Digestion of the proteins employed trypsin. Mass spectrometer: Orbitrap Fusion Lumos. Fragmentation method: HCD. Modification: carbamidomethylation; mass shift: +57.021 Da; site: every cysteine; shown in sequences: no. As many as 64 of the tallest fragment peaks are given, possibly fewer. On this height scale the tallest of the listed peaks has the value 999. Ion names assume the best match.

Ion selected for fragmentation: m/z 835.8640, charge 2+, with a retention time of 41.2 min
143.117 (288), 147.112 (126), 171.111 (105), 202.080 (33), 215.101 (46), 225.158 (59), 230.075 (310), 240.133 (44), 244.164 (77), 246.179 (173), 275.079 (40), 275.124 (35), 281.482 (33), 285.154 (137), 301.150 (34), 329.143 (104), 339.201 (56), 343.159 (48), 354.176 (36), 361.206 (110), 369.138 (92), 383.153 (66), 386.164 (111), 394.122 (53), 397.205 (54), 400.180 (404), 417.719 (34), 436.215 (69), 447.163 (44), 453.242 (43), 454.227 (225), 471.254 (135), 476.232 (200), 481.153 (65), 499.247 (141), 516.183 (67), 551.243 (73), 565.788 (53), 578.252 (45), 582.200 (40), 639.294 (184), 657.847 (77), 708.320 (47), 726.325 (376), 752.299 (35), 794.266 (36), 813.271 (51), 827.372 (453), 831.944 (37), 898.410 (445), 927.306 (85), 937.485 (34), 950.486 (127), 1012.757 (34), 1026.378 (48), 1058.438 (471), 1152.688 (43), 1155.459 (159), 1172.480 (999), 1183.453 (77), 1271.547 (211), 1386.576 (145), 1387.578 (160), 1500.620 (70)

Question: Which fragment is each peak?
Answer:
mz,ion
147.112,y1+
246.179,y2+
361.206,y3+
476.232,y4+
639.294,y5+
726.325,y6+
827.372,y7+
898.410,y8+
1058.438,y9+
1172.480,y10+
1271.547,y11+
1386.576,y12+
1500.620,y13+
171.111,b2+
285.154,b3+
400.180,b4+
499.247,b5+
708.320,y6-H2O+
1155.459,y10-NH3+
383.153,b4-NH3+
143.117,a2+
471.254,a5+
202.080,internal ND-CO
215.101,internal DV
230.075,internal ND
275.079,internal NC
329.143,internal NDV
343.159,internal LND
394.122,internal YDD
447.163,internal NCAT
481.153,internal SYDD
1387.578,y12+ M+1

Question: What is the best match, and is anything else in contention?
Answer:
- GLNDVNCATSYDDVK, 0.99

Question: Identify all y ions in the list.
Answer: y1, y2, y3, y4, y5, y6, y7, y8, y9, y10, y11, y12 and y13.